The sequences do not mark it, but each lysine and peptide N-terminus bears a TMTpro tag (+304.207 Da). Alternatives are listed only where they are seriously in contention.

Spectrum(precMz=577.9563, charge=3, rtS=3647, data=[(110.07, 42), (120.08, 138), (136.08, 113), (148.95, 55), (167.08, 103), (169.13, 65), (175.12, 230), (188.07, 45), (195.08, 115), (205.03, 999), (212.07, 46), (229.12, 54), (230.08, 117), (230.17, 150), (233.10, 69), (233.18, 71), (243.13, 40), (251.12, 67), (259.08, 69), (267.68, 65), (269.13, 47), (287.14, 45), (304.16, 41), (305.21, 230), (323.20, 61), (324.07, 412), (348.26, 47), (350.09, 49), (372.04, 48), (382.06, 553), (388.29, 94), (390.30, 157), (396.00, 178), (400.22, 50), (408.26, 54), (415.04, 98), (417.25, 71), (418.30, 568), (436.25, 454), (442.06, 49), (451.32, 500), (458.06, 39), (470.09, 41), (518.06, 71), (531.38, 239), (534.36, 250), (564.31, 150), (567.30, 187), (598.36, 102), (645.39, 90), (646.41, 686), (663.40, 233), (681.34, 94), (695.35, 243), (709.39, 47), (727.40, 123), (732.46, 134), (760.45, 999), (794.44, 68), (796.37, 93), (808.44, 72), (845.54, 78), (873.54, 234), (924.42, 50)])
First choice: MMNDQLMFLER
Est. probability: 99%
Other candidates: n/a
Formula: C68[13C]7H123N17[15N]2O21S3
Monoisotopic mass: 1730.8479 Da
Intensity explained: 20%
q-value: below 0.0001
Precursor neutral mass: 1730.847 Da
Stretches of unproven order: none
Peaks accounted for: 436.25: b1, 695.35: y5, 175.12: y1, 305.21: intact tag, 567.30: b2, 564.31: y4, 120.08: imm. F, 681.34: b3, 796.37: b4, 808.44: y6, 417.25: y3, 408.26: a1, 924.42: b5, 400.22: y3-17, 287.14: y2-17, 304.16: y2

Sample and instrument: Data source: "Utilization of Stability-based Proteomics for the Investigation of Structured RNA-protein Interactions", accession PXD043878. Sample organism: Homo sapiens. The sample: strain: LNCaP; material: nuclear lysate. The protein sample was treated with trypsin for digestion. Setup: Orbitrap Exploris 480, HCD.